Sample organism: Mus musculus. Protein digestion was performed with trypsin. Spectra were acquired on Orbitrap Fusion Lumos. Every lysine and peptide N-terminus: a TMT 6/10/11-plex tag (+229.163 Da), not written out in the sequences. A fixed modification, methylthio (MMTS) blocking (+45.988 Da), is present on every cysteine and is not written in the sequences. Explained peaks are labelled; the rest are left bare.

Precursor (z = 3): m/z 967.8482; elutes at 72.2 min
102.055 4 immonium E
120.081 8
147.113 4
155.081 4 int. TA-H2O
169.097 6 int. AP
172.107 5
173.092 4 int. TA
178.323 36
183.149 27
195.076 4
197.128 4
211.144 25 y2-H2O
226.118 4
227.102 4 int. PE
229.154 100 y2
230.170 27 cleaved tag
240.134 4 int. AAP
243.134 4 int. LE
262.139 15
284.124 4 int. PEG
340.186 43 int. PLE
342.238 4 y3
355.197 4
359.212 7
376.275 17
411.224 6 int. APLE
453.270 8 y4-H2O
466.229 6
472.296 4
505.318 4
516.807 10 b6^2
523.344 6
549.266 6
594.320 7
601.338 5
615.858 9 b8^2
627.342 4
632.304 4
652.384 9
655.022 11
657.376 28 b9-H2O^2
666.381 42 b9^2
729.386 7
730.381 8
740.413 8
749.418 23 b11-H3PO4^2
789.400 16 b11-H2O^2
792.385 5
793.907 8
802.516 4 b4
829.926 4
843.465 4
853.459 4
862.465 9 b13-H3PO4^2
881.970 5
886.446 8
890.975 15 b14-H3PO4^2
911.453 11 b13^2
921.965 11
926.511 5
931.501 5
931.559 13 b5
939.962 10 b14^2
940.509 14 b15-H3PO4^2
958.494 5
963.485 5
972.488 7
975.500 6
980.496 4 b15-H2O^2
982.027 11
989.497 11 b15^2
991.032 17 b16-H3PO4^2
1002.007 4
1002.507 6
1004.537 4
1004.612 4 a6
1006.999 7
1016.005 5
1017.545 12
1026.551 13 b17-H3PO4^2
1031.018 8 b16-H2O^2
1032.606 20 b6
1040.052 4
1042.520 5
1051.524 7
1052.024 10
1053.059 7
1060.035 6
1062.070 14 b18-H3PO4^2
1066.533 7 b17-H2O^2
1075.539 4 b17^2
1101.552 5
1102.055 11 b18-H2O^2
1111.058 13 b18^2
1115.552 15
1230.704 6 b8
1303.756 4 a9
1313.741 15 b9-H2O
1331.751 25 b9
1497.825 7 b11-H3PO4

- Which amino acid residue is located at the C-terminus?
  That is leucine or isoleucine (L/I).

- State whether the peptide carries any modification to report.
  Yes, it has phosphorylation on S11.

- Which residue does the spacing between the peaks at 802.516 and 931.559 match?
  It works out to 129.043, which fits glutamate (E) (residue mass 129.043).

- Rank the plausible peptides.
  1. AGSKETPTTPS[Phospho]PEGVTAAPLEIPI	98%

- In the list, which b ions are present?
  b4, b5, b6, b8, b9, b13, b14, b15, b17 and b18.